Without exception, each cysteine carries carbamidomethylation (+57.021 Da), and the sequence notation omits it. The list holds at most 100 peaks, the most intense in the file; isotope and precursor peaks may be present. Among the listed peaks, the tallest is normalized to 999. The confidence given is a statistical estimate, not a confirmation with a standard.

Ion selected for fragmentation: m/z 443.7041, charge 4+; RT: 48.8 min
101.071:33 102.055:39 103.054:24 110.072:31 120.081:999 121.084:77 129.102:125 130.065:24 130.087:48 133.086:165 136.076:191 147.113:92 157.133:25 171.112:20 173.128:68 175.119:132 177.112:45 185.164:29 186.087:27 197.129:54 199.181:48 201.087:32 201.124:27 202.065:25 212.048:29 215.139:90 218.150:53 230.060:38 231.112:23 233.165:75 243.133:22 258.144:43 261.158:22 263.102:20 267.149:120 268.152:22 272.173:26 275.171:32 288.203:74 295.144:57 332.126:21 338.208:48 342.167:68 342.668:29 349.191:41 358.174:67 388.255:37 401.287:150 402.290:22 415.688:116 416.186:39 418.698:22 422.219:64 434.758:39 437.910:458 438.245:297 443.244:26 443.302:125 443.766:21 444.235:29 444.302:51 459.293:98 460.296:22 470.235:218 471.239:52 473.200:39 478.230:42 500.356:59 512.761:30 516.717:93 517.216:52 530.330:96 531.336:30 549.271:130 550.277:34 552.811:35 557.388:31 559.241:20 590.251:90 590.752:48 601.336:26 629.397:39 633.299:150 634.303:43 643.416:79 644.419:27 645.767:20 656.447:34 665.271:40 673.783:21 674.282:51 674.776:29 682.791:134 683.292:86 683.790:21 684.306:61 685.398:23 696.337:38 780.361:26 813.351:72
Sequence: FFIGQFSDDRHCSR [near certain, 99%]
Precursor error: -1.3 ppm | From protein: DNA mismatch repair protein Msh6 (Msh6, P54276) | Taxon: Mus musculus | Precursor neutral mass: 1770.787 Da | Order taken from the database: G4-Q5, H11-S13
Peaks accounted for:
- 101.07: imm(Q)
- 110.07: imm(H)
- 120.08: imm(F)
- 121.08: imm(F) iso1
- 175.12: y1
- 267.15: a2
- 268.15: a2 iso1
- 295.14: b2
- 358.17: y5++
- 415.69: y6++
- 416.19: y6++ iso1
- 473.20: y7++
- 516.72: y8++
- 517.22: y8++ iso1
- 559.24: y4
- 590.25: y9++
- 590.75: y9++ iso1
- 645.77: y10-NH3++
- 673.78: y11-H2O++
- 674.28: y11-NH3++
- 682.79: y11++
- 683.29: y11++ iso1
- 683.79: y11++ iso2

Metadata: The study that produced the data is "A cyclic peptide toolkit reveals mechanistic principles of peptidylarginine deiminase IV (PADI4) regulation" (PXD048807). Material from Mus musculus was analysed. Cleaved with trypsin. Recorded with HCD fragmentation (instrument: Q Exactive).